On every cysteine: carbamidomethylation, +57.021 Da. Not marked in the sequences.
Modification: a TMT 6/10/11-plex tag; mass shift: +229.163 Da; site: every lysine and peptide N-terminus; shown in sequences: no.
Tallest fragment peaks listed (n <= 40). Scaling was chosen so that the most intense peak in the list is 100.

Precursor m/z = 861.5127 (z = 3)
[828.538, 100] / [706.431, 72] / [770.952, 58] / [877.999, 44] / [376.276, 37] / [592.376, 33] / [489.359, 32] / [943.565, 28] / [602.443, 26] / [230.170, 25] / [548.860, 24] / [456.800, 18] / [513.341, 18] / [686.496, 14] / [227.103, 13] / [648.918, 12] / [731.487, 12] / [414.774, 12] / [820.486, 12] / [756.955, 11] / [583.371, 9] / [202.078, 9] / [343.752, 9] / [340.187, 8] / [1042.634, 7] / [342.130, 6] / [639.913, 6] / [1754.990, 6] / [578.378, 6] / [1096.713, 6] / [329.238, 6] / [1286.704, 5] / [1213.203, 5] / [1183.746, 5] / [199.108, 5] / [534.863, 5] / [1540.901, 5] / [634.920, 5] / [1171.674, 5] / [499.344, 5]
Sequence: VKPELASLDEVDPELLK
Confidence: secure, 99%
Formula: C109[13C]12H203N22[15N]3O35
Share of listed intensity explained: 94%
Cleavages seen: 15 of 16
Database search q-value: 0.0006
Observed mass: 2581.516 Da
Order taken from the database: P3-E4
Labelled peaks: 376.276 -> y1 | 489.359 -> y2 | 602.443 -> y3 | 731.487 -> y4 | 828.538 -> y5 | 414.774 -> y5++ | 943.565 -> y6 | 1042.634 -> y7 | 1171.674 -> y8 | 1286.704 -> y9 | 329.238 -> b1 | 686.496 -> b2 | 343.752 -> b2++ | 456.800 -> b4++ | 513.341 -> b5++ | 1096.713 -> b6 | 548.860 -> b6++ | 1183.746 -> b7 | 592.376 -> b7++ | 648.918 -> b8++ | 706.431 -> b9++ | 1540.901 -> b10 | 770.952 -> b10++ | 820.486 -> b11++ | 1754.990 -> b12 | 877.999 -> b12++ | 583.371 -> b7-H2O++ | 639.913 -> b8-H2O++ | 199.108 -> int. PE-CO | 227.103 -> int. PE | 340.187 -> int. PEL | 342.130 -> int. DPE | 230.170 -> intact tag

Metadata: Source species: Chryseobacterium sp. P567. Sample details: strain: WX1; material: cells; time: 24 h; medium: doxycycline degradation medium. The protease here was trypsin. The measurements used Orbitrap Exploris 480 as the mass spectrometer and HCD for fragmentation.